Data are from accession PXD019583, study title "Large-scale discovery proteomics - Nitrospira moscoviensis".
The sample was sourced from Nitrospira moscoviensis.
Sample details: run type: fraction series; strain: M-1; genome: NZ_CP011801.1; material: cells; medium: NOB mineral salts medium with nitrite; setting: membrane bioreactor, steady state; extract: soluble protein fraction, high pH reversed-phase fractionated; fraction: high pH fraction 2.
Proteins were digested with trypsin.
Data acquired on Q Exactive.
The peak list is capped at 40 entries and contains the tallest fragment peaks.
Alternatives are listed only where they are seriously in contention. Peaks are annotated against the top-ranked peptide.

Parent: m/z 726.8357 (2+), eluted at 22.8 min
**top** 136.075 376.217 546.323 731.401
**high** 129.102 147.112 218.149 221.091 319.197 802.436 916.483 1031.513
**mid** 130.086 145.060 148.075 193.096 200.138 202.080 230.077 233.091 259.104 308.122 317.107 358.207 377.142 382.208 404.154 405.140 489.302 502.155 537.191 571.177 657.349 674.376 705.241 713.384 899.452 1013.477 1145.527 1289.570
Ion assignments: 147.11 -> y1 +K | 218.15 -> y2 +A | 319.20 -> y3 +T | 376.22 -> y4 +G | 489.30 -> y5 +L | 546.32 -> y6 +G | 674.38 -> y7 +Q | 731.40 -> y8 +G | 802.44 -> y9 +A | 916.48 -> y10 +N | 1031.51 -> y11 +D | 221.09 -> b2 +YG | 308.12 -> b3 +S | 537.19 -> b5 +ND | 129.10 -> y1-H2O | 130.09 -> y1-NH3 | 200.14 -> y2-H2O | 358.21 -> y4-H2O | 657.35 -> y7-NH3 | 713.38 -> y8-H2O | 899.45 -> y10-NH3 | 404.15 -> b4-H2O | 405.14 -> b4-NH3 | 705.24 -> b7-NH3 | 193.10 -> a2 | 145.06 -> internal GS | 202.08 -> internal SN | 230.08 -> internal ND | 259.10 -> internal GSN | 317.11 -> internal SND | 136.08 -> Imm-Y
First choice: YGSNDNAGQGLGTAK
Confidence: near certain
Elemental formula: C59H93N19O24 | Intensity explained: 91% | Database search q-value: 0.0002 | Species: Nitrospira moscoviensis | Observed mass: 1451.657 Da | Order taken from the database: Y1-G2